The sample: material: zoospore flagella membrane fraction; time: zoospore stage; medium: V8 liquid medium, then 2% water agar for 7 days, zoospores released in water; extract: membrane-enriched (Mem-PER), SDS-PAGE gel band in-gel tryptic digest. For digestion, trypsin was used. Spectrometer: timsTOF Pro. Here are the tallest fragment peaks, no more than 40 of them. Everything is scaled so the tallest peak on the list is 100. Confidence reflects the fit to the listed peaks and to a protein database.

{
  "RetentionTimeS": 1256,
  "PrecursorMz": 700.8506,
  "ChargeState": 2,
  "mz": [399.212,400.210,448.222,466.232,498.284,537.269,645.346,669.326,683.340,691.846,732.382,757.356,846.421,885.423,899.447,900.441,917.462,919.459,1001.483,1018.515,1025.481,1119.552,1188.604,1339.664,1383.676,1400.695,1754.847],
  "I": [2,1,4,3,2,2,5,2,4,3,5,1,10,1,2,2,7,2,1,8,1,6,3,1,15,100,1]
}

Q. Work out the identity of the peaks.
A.
399.212 → y3 +SHR
498.284 → y4 +V
645.346 → y5 +F
732.382 → y6 +S
846.421 → y7 +N
917.462 → y8 +A
1018.515 → y9 +T
1119.552 → y10 +T
669.326 → b7
899.447 → y8-H2O
900.441 → y8-NH3
1001.483 → y9-NH3
466.232 → b5-H2O
537.269 → b6-H2O
885.423 → b9-H2O
691.846 → precursor-H2O²⁺
1400.695 → precursor
448.222 → int(NSFV)

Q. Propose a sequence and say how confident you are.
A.
1. (pyro)-QVATTANSFVSHR, firm, 99%

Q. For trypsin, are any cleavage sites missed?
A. There are none.

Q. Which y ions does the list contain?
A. y3, y4, y5, y6, y7, y8, y9 and y10.